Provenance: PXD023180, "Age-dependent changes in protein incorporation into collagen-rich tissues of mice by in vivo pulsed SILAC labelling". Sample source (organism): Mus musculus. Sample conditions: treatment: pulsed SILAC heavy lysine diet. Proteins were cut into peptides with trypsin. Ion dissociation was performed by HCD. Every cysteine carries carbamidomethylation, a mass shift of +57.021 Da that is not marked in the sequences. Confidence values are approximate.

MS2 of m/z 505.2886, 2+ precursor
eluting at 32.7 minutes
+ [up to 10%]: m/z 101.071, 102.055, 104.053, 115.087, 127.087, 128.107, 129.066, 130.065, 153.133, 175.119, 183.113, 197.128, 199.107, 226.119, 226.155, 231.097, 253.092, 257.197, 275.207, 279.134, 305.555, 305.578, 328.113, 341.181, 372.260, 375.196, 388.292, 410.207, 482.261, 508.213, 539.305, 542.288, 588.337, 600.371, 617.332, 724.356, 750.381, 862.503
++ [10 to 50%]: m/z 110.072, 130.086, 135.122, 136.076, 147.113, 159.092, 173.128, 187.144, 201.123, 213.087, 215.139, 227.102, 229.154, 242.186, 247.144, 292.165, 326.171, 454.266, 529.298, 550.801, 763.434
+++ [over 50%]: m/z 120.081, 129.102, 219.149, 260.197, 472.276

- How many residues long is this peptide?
  Residues: 8.

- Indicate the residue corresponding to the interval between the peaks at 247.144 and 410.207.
  The spacing of 163.063 matches tyrosine (Y), whose residue mass is 163.063.

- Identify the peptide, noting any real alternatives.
    FVYKPDLK: secure

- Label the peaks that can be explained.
  Imm-F (120.081), y1-H2O (129.102), y1-NH3 (130.086), Imm-Y (136.076), y1 (147.113), internal PD (213.087), a2 (219.149), internal KP (226.155), y2-H2O (242.186), b2 (247.144), y2 (260.197), internal YK (292.165), internal PDL (326.171), internal KPD (341.181), b3 (410.207), y4-H2O (454.266), y4 (472.276), y5 (600.371), b6 (750.381), y6 (763.434), y7 (862.503)

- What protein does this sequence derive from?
  Fibrillin-1 (Fbn1, Q61554), residues 798 to 805.